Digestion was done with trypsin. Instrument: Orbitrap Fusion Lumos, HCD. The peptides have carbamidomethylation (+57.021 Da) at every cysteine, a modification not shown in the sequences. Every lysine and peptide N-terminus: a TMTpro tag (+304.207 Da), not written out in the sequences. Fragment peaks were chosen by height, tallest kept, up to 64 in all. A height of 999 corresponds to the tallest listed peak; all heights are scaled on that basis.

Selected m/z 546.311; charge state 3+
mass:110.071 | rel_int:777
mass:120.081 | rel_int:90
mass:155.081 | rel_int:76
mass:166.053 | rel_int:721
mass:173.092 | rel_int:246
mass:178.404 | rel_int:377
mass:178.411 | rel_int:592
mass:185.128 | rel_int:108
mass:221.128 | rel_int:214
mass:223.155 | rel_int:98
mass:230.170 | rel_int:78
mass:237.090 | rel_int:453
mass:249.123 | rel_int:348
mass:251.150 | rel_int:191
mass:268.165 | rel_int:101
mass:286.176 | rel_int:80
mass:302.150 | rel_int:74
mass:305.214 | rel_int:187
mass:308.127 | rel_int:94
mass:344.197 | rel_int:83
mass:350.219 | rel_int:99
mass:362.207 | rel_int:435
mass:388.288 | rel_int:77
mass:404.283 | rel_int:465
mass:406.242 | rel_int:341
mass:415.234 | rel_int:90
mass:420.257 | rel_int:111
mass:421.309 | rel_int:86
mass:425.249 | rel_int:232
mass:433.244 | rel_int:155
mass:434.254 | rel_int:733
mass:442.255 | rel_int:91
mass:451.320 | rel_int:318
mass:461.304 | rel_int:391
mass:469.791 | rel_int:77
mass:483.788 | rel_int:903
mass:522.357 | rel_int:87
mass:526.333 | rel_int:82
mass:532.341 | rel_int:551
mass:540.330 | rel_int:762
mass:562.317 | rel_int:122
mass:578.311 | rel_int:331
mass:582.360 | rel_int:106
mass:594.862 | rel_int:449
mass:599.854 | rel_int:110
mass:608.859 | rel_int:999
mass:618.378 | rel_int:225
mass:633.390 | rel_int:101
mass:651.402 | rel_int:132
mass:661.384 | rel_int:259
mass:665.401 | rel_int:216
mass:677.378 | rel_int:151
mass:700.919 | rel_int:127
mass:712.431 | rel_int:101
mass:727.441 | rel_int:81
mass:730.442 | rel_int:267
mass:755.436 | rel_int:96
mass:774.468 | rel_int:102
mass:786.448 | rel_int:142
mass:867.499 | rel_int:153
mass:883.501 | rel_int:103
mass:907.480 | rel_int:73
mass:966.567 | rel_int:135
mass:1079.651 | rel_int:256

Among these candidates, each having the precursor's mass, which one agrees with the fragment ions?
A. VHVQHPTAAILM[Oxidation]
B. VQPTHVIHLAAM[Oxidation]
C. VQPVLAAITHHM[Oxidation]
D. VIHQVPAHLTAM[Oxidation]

Best fit: B

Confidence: 99%
Interpreted peaks:
608.859 b8(2+)
483.788 b6(2+)
110.071 imm H
540.330 b7(2+)
434.254 b5(2+)
166.053 y1
532.341 b2
404.283 b1
237.090 y2
730.442 b4
1079.651 b7
173.092 y2-CH4SO
425.249 b5-H2O(2+)
665.401 b9(2+)
251.150 int. IH
305.214 tag ion
867.499 b5
966.567 b6
700.919 b10(2+)
599.854 b8-H2O(2+)
185.128 int. LA
712.431 b4-H2O
350.219 int. HVI
223.155 int. IH-CO
308.127 y3
907.480 y8